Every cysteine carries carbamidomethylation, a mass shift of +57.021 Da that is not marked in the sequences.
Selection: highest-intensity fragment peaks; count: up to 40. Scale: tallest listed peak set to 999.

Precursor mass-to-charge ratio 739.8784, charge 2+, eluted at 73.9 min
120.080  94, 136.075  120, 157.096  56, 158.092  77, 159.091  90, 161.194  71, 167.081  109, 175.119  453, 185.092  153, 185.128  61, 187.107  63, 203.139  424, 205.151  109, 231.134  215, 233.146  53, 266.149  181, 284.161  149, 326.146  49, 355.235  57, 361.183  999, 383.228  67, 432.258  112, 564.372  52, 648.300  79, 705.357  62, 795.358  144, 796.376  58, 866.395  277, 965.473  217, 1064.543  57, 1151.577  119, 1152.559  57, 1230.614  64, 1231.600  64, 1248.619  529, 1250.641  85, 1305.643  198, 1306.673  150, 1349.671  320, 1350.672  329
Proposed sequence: [Dimethyl]-TTPSVVAFTADGER [probable]
Mods: dimethylation on the N-terminus
Calculated monoisotopic mass: 1477.7413 Da
Share of listed intensity explained: 79%
Bonds covered: 10 of 13
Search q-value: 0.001
Protein: Stress-70 protein, mitochondrial (Hspa9, P38647)
Location: 86-99
Order taken from the database: T9-D11, G12-E13
Peak identities: [(361.183, "y3+"), (1248.619, "y12+"), (175.119, "y1+"), (203.139, "a2+"), (1350.672, "y13+ iso1"), (1349.671, "y13+"), (866.395, "y8+"), (965.473, "y9+"), (231.134, "b2+"), (266.149, "internal PSV-H2O"), (185.092, "internal PS"), (284.161, "internal PSV"), (795.358, "y7+"), (1151.577, "y11+"), (167.081, "internal PS-H2O"), (120.080, "imm F"), (648.300, "y6+"), (158.092, "y1-NH3+"), (383.228, "internal PSVV"), (1230.614, "y12-H2O+"), (1231.600, "y12-NH3+"), (187.107, "internal SV"), (1064.543, "y10+"), (157.096, "internal PS-CO")]

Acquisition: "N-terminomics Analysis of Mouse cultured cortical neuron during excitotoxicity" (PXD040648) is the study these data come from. In terms of species, the sample is from Mus musculus. The study asks which neuronal proteins are proteolytically processed during glutamate-induced excitotoxicity, using N-terminomics (TAILS) on cultured mouse cortical neurons. Untreated neurons and neurons treated with 100 µM glutamate, with or without 20 µM calpeptin, for 30 or 240 min were differentially dimethyl-labelled and combined 1:1, in three biological replicates. These runs appear to be fractions of a calpeptin plus glutamate, 240 min, replicate 3 mix. Sample conditions: strain: C57BL/6; material: primary cortical neurons (embryonic, 7 days in vitro); medium: neurobasal medium with B27; extract: N-terminal peptide enrichment (TAILS); fraction: fraction 2. Proteins were cut into peptides with trypsin. Data were collected with HCD fragmentation on LTQ Orbitrap.